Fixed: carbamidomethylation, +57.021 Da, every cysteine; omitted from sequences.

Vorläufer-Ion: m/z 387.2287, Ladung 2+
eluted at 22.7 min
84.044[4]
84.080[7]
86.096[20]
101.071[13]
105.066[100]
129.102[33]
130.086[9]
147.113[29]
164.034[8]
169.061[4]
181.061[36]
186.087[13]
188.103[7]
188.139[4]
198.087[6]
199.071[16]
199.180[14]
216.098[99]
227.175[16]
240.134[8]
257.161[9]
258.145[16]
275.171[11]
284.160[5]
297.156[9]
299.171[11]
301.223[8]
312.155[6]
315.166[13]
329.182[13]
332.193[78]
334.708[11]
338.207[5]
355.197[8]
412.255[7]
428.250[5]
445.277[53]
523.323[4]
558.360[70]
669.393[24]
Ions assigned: 147.113 (y1 +K) | 275.171 (y2 +Q) | 332.193 (y3 +G) | 445.277 (y4 +L) | 558.360 (y5 +L) | 216.098 (b2 +SQ) | 329.182 (b3 +L) | 129.102 (y1-H2O) | 130.086 (y1-NH3) | 257.161 (y2-H2O) | 258.145 (y2-NH3) | 315.166 (y3-NH3) | 428.250 (y4-NH3) | 669.393 (y6-NH3) | 198.087 (b2-H2O) | 199.071 (b2-NH3) | 312.155 (b3-NH3) | 188.103 (a2) | 186.087 (int. GQ) | 199.180 (int. LL-CO) | 227.175 (int. LL) | 299.171 (int. LGQ) | 412.255 (int. QLLG) | 84.044 (immonium Q-NH3) | 84.080 (immonium K-NH3) | 86.096 (immonium L/I) | 101.071 (immonium Q)
Best candidate: SQLLGQK (99%)
PTMs: none
Formula: C33H60N10O11
Matched intensity: 74%
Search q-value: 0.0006
Order not fixed by the main ion series: S1-Q2

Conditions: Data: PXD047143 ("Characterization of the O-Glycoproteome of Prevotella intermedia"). The origin of the sample is Prevotella intermedia ATCC 25611 = DSM 20706. Conditions of this sample: strain: ATCC 25611. The digestion used trypsin. Data were collected on Orbitrap Fusion Lumos.